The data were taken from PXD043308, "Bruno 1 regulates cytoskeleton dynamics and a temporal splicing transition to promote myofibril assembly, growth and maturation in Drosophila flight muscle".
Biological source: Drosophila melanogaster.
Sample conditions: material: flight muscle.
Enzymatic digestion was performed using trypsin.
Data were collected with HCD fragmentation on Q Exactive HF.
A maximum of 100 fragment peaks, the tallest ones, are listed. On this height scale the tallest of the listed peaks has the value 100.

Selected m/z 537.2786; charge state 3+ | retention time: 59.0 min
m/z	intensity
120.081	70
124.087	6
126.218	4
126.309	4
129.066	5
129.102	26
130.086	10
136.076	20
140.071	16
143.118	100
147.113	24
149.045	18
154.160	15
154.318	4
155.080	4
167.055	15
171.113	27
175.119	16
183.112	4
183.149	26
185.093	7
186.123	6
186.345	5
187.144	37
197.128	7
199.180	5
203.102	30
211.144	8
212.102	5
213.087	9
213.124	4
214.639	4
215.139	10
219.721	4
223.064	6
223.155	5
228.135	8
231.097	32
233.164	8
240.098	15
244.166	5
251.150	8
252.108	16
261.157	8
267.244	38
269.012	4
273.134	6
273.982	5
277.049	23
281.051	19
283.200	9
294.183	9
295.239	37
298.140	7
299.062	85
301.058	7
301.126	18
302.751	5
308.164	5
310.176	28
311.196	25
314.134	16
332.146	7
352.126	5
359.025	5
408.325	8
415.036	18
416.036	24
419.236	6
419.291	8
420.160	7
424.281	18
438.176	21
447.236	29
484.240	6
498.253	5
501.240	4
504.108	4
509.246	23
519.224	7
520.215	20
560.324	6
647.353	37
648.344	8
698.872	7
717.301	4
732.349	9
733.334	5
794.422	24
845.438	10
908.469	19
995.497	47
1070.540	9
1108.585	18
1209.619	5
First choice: GLTETLSNFSIHYK - confident, 99%
Mods: none
Calculated mass: 1608.8148 Da
Mass error: -0.5 ppm
Matched intensity: 37%
Backbone bonds with an ion: 11 of 13
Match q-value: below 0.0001
Source protein: Eukaryotic translation initiation factor 4G1, isoform B (eIF4G1, A8DZ29)
Protein positions: 1804-1817
Neutral mass: 1608.814 Da
Order not shown by the fragments: G1-L2, T3-E4
Marked peaks: a2 at 143.118, F immonium at 120.081, y8 at 995.497, y5 at 647.353, y3 at 447.236, y2 at 310.176, b2 at 171.113, y1-H2O at 129.102, y1 at 147.113, y6 at 794.422, Y immonium at 136.076, y7 at 908.469, y9 at 1108.585, internal-TET-H2O at 314.134, y1-NH3 at 130.086, internal-TET at 332.146, b5-H2O at 484.240, y4 at 560.324, y10 at 1209.619, a3 at 244.166, y8^2 at 498.253